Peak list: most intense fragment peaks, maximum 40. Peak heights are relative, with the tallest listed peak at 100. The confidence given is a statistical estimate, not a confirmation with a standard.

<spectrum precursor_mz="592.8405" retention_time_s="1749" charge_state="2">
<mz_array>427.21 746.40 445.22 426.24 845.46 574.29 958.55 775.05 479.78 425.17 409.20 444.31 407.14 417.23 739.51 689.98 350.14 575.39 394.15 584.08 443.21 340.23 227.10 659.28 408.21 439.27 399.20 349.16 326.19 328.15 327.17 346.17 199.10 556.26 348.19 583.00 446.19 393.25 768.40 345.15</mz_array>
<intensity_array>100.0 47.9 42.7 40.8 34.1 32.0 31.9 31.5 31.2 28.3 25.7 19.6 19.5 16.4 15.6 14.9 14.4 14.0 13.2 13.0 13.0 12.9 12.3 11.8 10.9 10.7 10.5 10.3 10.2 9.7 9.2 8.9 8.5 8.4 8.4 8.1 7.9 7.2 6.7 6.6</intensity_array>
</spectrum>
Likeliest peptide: IIIVSNQGNAR
Confidence: almost certain, 99%
PTMs: none
Molecular formula: C50H89N17O16
Calculated monoisotopic mass: 1183.6673 Da
Explained intensity: 32%
Bond coverage: 5 of 10
Source protein: Translation initiation factor IF-2 (infB, A0A1M6CDV7)
Neutral mass: 1183.666 Da
Marked peaks: {"y(4)": 417.23, "y(6)": 659.28, "y(7)": 746.40, "y(8)": 845.46, "y(9)": 958.55, "y(9)(2+)": 479.78, "b(2)": 227.10, "b(3)": 340.23, "b(4)": 439.27, "b(7)": 768.40, "y(4)-H2O": 399.20, "a(2)": 199.10, "precursor-H2O(2+)": 584.08}

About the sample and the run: The sample: medium: YCFA medium. The digest was prepared with trypsin. Note that fragmentation was by CID. Low-resolution MS/MS; allow 0.5 m/z on fragment masses.